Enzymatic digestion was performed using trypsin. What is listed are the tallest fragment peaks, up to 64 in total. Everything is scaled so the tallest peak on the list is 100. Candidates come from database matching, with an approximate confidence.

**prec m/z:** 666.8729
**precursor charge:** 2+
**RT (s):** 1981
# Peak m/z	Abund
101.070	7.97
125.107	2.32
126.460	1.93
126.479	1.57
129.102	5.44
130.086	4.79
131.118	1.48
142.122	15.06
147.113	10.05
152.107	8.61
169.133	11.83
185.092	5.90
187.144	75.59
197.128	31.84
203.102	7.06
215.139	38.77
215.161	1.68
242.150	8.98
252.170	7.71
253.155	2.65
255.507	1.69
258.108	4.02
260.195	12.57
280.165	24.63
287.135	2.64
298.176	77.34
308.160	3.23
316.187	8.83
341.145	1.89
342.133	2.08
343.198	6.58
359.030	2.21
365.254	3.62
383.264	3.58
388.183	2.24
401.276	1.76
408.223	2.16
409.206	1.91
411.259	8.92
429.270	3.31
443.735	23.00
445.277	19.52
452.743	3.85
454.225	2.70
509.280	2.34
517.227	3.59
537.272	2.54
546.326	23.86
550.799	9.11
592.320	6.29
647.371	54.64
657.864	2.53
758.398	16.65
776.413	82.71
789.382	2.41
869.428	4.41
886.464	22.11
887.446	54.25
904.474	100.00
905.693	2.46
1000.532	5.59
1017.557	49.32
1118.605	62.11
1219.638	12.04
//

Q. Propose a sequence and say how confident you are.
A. LTTLQETTGQLK (firm)

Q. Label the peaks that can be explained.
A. 101.070 -> imm. Q, 129.102 -> y1-H2O, 130.086 -> y1-NH3, 147.113 -> y1, 185.092 -> internal-TT-H2O, 187.144 -> a2, 197.128 -> b2-H2O, 203.102 -> internal-TT, 215.139 -> b2, 242.150 -> internal-LQ, 258.108 -> internal-QE, 260.195 -> y2, 287.135 -> internal-TGQ, 298.176 -> b3-H2O, 316.187 -> b3, 343.198 -> internal-TLQ, 388.183 -> internal-TTGQ, 401.276 -> a4, 411.259 -> b4-H2O, 429.270 -> b4, 443.735 -> y8-H2O++, 445.277 -> y4, 452.743 -> y8++, 509.280 -> y9++, 546.326 -> y5, 550.799 -> y10-H2O++, 647.371 -> y6, 657.864 -> p-H2O++, 758.398 -> y7-H2O, 776.413 -> y7, 886.464 -> y8-H2O, 887.446 -> y8-NH3, 904.474 -> y8, 1000.532 -> y9-NH3, 1017.557 -> y9, 1118.605 -> y10

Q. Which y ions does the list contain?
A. y1, y2, y4, y5, y6, y7, y8, y9 and y10.

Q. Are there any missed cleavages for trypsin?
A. None were missed.